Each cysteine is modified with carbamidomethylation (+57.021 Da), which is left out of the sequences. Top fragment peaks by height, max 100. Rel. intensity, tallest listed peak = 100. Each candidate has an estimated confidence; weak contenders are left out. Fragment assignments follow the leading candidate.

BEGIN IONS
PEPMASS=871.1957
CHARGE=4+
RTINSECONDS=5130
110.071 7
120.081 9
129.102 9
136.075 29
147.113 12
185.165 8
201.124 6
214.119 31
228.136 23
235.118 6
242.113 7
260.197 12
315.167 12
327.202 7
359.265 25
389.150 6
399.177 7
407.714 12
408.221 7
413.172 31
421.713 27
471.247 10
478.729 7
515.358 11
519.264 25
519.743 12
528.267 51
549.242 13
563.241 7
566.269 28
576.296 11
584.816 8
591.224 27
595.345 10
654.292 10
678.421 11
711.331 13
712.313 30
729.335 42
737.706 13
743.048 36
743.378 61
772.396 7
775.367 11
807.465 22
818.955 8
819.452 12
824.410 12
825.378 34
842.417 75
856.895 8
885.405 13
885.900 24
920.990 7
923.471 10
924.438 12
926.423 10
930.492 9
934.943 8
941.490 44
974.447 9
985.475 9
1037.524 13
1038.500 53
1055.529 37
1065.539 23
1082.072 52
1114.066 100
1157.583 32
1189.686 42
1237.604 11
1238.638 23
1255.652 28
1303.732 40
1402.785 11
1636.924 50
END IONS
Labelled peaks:
m/z 110.071: immonium H
m/z 129.102: y1-H2O
m/z 136.075: immonium Y
m/z 147.113: y1
m/z 201.124: int LS
m/z 214.119: int VN
m/z 228.136: int NL
m/z 235.118: int PH
m/z 242.113: int SPG
m/z 260.197: y2
m/z 315.167: int NLS
m/z 327.202: int IVN
m/z 359.265: y3
m/z 389.150: int PGSM[Oxidation]
m/z 421.713: b8++
m/z 471.247: b9++
m/z 515.358: y5
m/z 519.264: b10-H2O++
m/z 528.267: b10++
m/z 549.242: b6-NH3
m/z 566.269: b6
m/z 576.296: b11-NH3++
m/z 584.816: b11++
m/z 591.224: int PGSM[Oxidation]MA
m/z 595.345: y11++
m/z 678.421: y6
m/z 711.331: b7-H2O
m/z 712.313: b7-NH3
m/z 729.335: b7
m/z 743.048: y21+++
m/z 743.378: y21+++ iso1
m/z 807.465: y7
m/z 818.955: y15++
m/z 819.452: y15++ iso1
m/z 824.410: b8-H2O
m/z 825.378: b8-NH3
m/z 842.417: b8
m/z 923.471: b9-H2O
m/z 941.490: b9
m/z 1037.524: b10-H2O
m/z 1038.500: b10-NH3
m/z 1055.529: b10
m/z 1065.539: y20++
m/z 1082.072: y21-CH4SO++
m/z 1114.066: y21++
m/z 1157.583: y22++
m/z 1189.686: y11
m/z 1237.604: b24-NH3++
m/z 1238.638: b12-NH3
m/z 1255.652: b12
m/z 1303.732: y12
m/z 1402.785: y13
m/z 1636.924: y15
Match: QSGHGVYIVNLSPGSM[Oxidation]MAPHVNPTAIEYGVVLK (prob. 60%) / QSGHGVYIVNLSPGSMM[Oxidation]APHVNPTAIEYGVVLK (prob. 40%)
From protein: Cupin type-1 domain-containing protein (LOC101260540, A0A3Q7H3C7)
Residues: 312-344
Organism: Solanum lycopersicum
Measured neutral mass: 3480.754 Da

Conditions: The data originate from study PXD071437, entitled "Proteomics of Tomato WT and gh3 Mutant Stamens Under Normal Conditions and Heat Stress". The sample is from Solanum lycopersicum. Conditions of this sample: strain: Micro-Tom; material: stamens from 10 mm floral buds. Digestion of the proteins employed trypsin. Data were collected on Q Exactive.